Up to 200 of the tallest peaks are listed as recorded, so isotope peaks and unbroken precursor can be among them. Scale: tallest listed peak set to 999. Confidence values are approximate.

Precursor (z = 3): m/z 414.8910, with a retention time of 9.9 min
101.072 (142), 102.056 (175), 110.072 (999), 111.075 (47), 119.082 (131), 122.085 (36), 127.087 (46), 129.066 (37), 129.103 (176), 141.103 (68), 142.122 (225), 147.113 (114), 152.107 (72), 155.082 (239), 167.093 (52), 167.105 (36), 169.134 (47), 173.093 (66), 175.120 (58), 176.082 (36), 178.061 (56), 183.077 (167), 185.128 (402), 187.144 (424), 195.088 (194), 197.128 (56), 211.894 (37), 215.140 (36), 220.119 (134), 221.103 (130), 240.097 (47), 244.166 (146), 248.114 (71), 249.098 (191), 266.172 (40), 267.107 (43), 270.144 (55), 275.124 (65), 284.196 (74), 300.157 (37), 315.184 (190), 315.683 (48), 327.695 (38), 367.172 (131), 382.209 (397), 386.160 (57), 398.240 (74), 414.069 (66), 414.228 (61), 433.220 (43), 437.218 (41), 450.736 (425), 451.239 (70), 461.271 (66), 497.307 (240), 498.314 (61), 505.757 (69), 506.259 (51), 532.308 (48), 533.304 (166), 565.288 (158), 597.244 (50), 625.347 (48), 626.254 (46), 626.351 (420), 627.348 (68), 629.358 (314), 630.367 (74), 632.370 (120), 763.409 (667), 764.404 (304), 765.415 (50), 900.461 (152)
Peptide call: LTQHHEVNVR[Label:13C(6)15N(4)]
Reliability: 99%
Alternatives: nothing close
Modified residues: a heavy SILAC label on R10 | Chemical formula: C46[13C]6H85N15[15N]4O16 | Monoisotopic mass: 1241.6504 Da | Bonds covered: 9 of 9 | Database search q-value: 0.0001 | Source protein: Histone H1t (H1-6, P22492) | Position in protein: 192-201 | Neutral mass: 1241.651 Da
Fragment ions:
| m/z | ion |
|---|---|
| 101.072 | immonium Q |
| 102.056 | immonium E |
| 110.072 | immonium H |
| 111.075 | immonium H 13C |
| 185.128 | y1 |
| 187.144 | a2 |
| 197.128 | b2-H2O |
| 215.140 | b2 |
| 275.124 | internal HH |
| 284.196 | y2 |
| 300.157 | b5-H2O(2+) |
| 367.172 | internal TQH |
| 382.209 | y6(2+) |
| 398.240 | y3 |
| 450.736 | y7(2+) |
| 451.239 | y7(2+) 13C |
| 497.307 | y4 |
| 498.314 | y4 13C |
| 505.757 | y8-H2O(2+) |
| 506.259 | y8-H2O(2+) 13C |
| 565.288 | y9(2+) |
| 626.351 | y5 |
| 763.409 | y6 |
| 900.461 | y7 |

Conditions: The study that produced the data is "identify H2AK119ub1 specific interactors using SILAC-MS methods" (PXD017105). The origin of the sample is Homo sapiens. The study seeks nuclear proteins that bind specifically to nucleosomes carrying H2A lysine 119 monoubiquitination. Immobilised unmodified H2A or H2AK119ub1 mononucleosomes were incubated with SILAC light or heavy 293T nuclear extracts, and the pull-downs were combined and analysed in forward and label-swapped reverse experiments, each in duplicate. Sample conditions: strain: HEK293T; material: nuclear extract pull-down; extract: mononucleosome pull-down, in-gel digest; bait: H2AK119ub1 mononucleosome and unmodified H2A mononucleosome mixed. Protease: trypsin. The instrument was Q Exactive, and the fragmentation method was HCD.